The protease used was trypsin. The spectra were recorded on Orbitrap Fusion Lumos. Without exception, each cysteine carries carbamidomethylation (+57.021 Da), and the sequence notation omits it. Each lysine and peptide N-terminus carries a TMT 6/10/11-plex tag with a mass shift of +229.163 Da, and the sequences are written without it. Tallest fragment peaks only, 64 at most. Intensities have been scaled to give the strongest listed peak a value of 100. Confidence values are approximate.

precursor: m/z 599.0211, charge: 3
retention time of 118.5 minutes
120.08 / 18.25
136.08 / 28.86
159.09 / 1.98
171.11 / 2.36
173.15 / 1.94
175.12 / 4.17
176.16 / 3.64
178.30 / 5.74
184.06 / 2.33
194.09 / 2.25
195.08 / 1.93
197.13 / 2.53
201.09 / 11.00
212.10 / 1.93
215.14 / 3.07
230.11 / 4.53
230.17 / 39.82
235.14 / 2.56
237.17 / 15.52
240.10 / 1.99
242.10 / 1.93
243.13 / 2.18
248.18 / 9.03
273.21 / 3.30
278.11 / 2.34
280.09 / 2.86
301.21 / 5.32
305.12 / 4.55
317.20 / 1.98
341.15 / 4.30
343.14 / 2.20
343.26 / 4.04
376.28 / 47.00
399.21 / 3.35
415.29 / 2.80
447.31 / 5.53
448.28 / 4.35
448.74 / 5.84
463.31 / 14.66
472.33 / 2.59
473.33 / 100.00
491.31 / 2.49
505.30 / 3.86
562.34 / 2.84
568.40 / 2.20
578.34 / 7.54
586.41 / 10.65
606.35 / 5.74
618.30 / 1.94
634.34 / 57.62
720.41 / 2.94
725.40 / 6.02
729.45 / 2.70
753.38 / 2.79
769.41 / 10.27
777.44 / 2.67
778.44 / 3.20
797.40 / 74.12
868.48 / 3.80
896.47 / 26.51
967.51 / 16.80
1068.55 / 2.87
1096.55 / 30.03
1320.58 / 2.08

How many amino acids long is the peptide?
12 residues.

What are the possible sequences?
AFGEYVAEILPK
P(correct): 99%
Close rivals: none found

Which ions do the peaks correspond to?
y2 = 473.33; b5 = 797.40; b4 = 634.34; y1 = 376.28; tag ion = 230.17; b8 = 1096.55; Y immonium = 136.08; b6 = 896.47; F immonium = 120.08; b7 = 967.51; y2 2+ = 237.17; int. AE = 201.09; y3 = 586.41; a5 = 769.41; a4 = 606.35; b1 = 301.21; b2 = 448.28; b3 = 505.30; a6 = 868.48; a1 = 273.21; int. EI-CO = 215.14; a8 = 1068.55; int. VA = 171.11; y3-H2O = 568.40; int. EI = 243.13

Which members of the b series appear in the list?
b1, b2, b3, b4, b5, b6, b7 and b8.

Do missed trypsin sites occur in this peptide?
No site was missed.

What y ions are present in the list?
y1, y2 and y3.